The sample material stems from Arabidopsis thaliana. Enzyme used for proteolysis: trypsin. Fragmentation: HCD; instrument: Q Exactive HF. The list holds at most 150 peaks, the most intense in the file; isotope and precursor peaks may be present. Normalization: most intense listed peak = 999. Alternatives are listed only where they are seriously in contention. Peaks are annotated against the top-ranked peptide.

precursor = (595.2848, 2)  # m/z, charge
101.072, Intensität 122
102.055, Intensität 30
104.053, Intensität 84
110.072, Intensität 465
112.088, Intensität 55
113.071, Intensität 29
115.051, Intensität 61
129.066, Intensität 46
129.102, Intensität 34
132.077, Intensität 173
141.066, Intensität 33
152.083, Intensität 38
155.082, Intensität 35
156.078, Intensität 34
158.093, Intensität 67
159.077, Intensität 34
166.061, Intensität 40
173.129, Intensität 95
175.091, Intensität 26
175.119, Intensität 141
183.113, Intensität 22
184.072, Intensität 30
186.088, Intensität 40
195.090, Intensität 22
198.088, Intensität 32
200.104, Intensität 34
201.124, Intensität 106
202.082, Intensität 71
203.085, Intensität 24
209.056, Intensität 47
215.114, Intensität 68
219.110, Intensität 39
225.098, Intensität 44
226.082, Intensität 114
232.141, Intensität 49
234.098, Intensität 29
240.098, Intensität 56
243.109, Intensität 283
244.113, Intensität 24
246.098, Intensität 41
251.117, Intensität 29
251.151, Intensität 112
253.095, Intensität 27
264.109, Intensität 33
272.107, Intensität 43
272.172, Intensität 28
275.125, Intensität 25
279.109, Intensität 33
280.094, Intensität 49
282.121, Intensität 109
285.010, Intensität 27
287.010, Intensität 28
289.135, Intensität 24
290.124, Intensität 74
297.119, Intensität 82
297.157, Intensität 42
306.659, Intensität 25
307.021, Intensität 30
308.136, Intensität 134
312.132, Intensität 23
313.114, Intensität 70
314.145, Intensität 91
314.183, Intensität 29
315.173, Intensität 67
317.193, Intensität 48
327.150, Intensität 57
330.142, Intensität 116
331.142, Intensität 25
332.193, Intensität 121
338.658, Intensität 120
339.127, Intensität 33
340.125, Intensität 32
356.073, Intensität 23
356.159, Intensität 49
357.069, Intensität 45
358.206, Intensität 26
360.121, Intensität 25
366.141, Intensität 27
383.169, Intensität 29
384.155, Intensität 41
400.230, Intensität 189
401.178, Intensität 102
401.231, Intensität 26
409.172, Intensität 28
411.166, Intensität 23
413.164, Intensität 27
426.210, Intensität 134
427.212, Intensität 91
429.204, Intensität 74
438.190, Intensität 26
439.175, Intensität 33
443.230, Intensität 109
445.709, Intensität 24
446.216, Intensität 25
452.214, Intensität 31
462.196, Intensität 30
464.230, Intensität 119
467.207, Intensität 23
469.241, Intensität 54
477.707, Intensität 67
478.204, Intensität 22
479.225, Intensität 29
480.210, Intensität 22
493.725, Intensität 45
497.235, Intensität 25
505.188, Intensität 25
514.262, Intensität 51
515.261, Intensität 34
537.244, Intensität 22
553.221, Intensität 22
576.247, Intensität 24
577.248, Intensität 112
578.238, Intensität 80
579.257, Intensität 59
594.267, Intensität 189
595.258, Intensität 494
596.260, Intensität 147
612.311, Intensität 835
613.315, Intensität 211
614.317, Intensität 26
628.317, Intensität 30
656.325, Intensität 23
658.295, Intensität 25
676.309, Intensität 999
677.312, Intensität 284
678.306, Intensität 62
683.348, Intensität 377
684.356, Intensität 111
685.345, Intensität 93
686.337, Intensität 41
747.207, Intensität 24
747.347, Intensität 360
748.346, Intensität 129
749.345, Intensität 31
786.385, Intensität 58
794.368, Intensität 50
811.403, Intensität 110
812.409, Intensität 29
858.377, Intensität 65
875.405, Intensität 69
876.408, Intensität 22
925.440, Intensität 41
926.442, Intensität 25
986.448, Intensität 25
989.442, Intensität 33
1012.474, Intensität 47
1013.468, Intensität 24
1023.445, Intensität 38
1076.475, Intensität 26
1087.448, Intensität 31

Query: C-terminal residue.
It is arginine (R).

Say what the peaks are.
y1 +R 175.12 | y3 +AA 317.19 | y4 +M[Oxidation] 464.23 | y5 +D 579.26 | y6 +P 676.31 | y6++ 338.66 | y7 +A 747.35 | y8 +Q 875.41 | y9 +N 989.44 | y10 +S 1076.48 | b2 +LS 201.12 | b4 +NQ 443.23 | b5 +A 514.26 | y1-NH3 158.09 | y4-CH4SO 400.23 | y4-H2O 446.22 | y5-CH4SO 515.26 | y6-CH4SO 612.31 | y6-H2O 658.30 | y6-CH4SO++ 306.66 | y6-NH3++ 330.14 | y7-CH4SO 683.35 | y8-CH4SO 811.40 | y8-NH3 858.38 | y8-H2O++ 429.20 | b2-H2O 183.11 | b3-H2O 297.16 | b5-NH3 497.24 | a2 173.13 | int(NQA) 314.15 | int(PDM[Oxidation]) 360.12 | int(SNQA) 401.18 | immonium Q 101.07 | immonium M 104.05 | immonium R-NH3 112.09 | y4-CH4SO 13C 401.23 | y6-CH4SO 13C 613.32 | y6-CH4SO 13C2 614.32 | y6 13C 677.31 | y7-CH4SO 13C 684.36 | y7 13C 748.35 | y7 13C2 749.35 | y8-CH4SO 13C 812.41 | y8 13C 876.41

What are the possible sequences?
LSNQAPDM[Oxidation]AAR
Reliability: confident
Could also be: nothing close

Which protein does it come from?
Probable receptor-like protein kinase At2g47060 (At2g47060, O80719), residues 224 to 234 (other genes whose proteins hold it: 9).